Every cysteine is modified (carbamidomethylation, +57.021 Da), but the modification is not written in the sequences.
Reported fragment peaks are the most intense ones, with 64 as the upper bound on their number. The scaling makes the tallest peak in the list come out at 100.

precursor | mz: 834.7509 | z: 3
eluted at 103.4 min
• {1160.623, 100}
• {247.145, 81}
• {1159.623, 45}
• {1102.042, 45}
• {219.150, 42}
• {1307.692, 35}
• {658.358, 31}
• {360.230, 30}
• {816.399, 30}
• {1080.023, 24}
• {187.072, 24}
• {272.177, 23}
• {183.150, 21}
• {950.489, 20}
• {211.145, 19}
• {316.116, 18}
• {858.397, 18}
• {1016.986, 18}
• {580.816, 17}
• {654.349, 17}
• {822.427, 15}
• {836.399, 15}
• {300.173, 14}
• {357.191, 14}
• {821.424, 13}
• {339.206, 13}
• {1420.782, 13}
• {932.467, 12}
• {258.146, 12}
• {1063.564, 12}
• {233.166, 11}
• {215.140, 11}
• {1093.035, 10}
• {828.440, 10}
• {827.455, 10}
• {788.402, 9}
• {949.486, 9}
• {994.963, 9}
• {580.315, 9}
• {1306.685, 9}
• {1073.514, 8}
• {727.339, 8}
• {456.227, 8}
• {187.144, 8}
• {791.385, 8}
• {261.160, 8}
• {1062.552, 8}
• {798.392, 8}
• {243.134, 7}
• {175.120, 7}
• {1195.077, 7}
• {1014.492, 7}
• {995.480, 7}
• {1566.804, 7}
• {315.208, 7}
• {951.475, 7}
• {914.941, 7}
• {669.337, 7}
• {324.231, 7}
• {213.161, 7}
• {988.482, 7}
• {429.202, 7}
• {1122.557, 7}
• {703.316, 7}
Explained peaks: 858.397 y15++, 914.941 y16++, 988.482 y17++, 1016.986 y18++, 1073.514 y19++, 1102.042 y20++, 1195.077 y21++, 300.173 b2, 357.191 b3, 258.146 y2-H2O, 1093.035 y20-H2O++, 272.177 a2
Peptide: IWGLGFLPQVSTDLTPQTFSEK with a calcium ion in place of two protons (+37.947 Da); the site is not settled - tentative
Measured neutral mass: 2501.231 Da

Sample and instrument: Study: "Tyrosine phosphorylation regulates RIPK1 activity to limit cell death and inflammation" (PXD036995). The sample derives from Homo sapiens. The sample: strain: HEK293T; material: cells; genotype: overexpression of Flag-tagged human RIPK1; treatment: anti-Flag pull-down of Flag-RIPK1; extract: anti-Flag immunoprecipitate, in-gel tryptic digest. Proteolytic enzyme: trypsin. Spectra from Orbitrap Fusion, fragmentation method HCD.